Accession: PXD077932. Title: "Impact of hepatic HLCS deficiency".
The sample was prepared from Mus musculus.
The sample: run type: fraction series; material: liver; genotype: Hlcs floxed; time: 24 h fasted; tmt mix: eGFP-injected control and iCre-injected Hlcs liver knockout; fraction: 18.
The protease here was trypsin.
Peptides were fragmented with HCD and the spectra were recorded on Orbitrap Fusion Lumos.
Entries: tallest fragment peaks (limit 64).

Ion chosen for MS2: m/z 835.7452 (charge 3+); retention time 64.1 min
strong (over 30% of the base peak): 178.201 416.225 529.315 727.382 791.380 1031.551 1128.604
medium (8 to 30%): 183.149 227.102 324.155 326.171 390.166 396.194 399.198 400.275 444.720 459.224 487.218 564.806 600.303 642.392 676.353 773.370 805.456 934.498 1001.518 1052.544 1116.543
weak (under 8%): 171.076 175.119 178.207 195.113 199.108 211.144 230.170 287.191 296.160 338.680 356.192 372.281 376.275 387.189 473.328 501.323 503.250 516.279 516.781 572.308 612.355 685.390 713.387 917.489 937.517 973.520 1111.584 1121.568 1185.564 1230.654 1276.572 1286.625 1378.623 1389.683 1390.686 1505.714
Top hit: [TMT6plex]-GLEM[Oxidation]DPIDC[Carbamidomethyl]TPPEYILPGSR (confidence 0.99)
Monoisotopic mass: 2504.2130 Da; Mass error: +0.3 ppm; Share of listed intensity explained: 84%; Protein: Clustered mitochondria protein homolog (Cluh, Q5SW19); Taxon: Mus musculus
Explained peaks: 175.119 is y(1), 183.149 is int PI-28, 195.113 is int PP, 199.108 is int TP, 211.144 is int PI, 227.102 is int PE, 230.170 is intact tag, 287.191 is b(1), 296.160 is int TPP, 324.155 is int PPE, 326.171 is int DPI, 372.281 is a(2), 390.166 is int LEM[Oxidation], 399.198 is y(4)-17, 400.275 is b(2), 416.225 is y(4), 487.218 is int PPEY, 501.323 is a(3), 503.250 is int PEYI, 516.279 is y(9)^2, 516.781 is y(9)^2 M+1, 529.315 is b(3), 564.806 is y(10)^2, 600.303 is int PPEYI, 612.355 is b(4)-64, 642.392 is y(6), 676.353 is b(4), 713.387 is int PPEYIL, 727.382 is b(5)-64, 773.370 is b(5)-18, 791.380 is b(5), 805.456 is y(7), 934.498 is y(8), 937.517 is b(7)-64, 973.520 is a(7), 1001.518 is b(7), 1031.551 is y(9), 1052.544 is b(8)-64, 1111.584 is y(10)-17, 1116.543 is b(8), 1128.604 is y(10), 1276.572 is b(9), 1389.683 is y(12), 1390.686 is y(12) M+1